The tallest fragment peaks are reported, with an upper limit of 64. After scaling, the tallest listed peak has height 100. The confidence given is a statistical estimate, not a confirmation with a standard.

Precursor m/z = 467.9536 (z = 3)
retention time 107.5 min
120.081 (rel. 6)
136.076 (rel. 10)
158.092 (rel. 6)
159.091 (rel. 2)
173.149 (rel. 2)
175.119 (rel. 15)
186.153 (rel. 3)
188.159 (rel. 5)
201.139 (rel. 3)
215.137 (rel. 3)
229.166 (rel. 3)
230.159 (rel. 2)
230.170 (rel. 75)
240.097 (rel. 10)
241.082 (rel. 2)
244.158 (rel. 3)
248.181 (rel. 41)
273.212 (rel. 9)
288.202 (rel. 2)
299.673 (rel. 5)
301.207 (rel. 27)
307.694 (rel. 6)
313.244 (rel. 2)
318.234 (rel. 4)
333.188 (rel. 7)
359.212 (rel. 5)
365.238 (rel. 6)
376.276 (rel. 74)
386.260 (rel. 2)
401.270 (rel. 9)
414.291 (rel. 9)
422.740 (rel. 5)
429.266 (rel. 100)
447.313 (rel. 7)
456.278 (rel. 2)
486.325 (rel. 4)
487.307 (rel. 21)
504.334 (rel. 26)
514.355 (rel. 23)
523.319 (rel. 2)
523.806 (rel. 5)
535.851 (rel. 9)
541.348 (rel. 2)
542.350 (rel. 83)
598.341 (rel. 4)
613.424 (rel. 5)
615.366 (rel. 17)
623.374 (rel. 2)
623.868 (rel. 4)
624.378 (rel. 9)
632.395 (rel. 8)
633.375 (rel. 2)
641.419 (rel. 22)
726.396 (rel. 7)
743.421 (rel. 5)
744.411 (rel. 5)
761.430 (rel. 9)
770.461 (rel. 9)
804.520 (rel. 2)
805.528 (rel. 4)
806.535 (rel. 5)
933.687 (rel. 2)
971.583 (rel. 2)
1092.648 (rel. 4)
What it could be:
- [TMT6plex]-AQLVEQQK[TMT6plex]: high
Elemental formula: C56[13C]8H110N14[15N]2O18; Theoretical neutral mass: 1400.8393 Da; Matched intensity: 66%; Bond coverage: 7 of 7; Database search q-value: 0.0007; From protein: SLIT-ROBO Rho GTPase-activating protein 1 (SRGAP1, Q7Z6B7); Position in protein: 26-33; Taxon: Homo sapiens; Observed mass: 1400.839 Da
Fragment annotation:
376.276: y_1
504.334: y_2
632.395: y_3
761.430: y_4
301.207: b_1
429.266: b_2
542.350: b_3
641.419: b_4
770.461: b_5
486.325: y_2-H2O
244.158: y_2-NH3 2+
615.366: y_3-NH3
743.421: y_4-H2O
744.411: y_4-NH3
273.212: a_1
401.270: a_2
514.355: a_3
613.424: a_4
230.170: intact tag

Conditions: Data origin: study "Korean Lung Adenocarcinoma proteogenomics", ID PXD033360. Organism of origin: Homo sapiens. Cryo-pulverized tissue lysed in 8 M urea, reduced, alkylated, LysC/trypsin digested, TMT 10-plex labelled, high-pH reversed-phase fractionated (24 fractions), nanoLC C18 50 cm, 180 min gradient, Q Exactive DDA HCD. Sample details: material: lung tissue; clinical group: never-smoker lung adenocarcinoma without EGFR or ALK alteration; extract: tryptic peptides, high-pH reversed-phase fraction, global proteome; fraction: 20. Peptides were generated by digestion with trypsin. Fragmentation: HCD; instrument: Q Exactive.